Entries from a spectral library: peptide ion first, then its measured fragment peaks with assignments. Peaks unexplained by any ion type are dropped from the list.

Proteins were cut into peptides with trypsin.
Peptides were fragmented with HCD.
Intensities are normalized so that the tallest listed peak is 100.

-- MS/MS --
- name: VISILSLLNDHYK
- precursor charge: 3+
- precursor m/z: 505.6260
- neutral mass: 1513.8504
mz	Height	Annotation
173.129	100	internal IS-CO
185.165	93	a2
201.124	63	internal IS
989.509	34	y8
1102.589	30	y9
789.387	25	y6
213.161	22	b2
447.238	19	y3
902.465	16	y7
310.175	12	y2
Confidence: near certain

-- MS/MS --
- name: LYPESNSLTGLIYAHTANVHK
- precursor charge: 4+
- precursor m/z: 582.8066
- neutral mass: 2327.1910
mz	Height	Annotation
249.160	100	a2
886.442	59	b8-H2O
773.351	56	b7-H2O
712.887	40	y13++
277.155	35	b2
662.364	27	y12++
577.311	26	y10++
1040.534	25	y9
877.463	25	y8
806.428	23	y7
520.767	22	y9++
266.161	14	y2-H2O
669.366	14	y6
403.718	13	y7++
904.472	13	y17-H2O++
1153.627	9	y10
791.363	9	b7
Confidence: near certain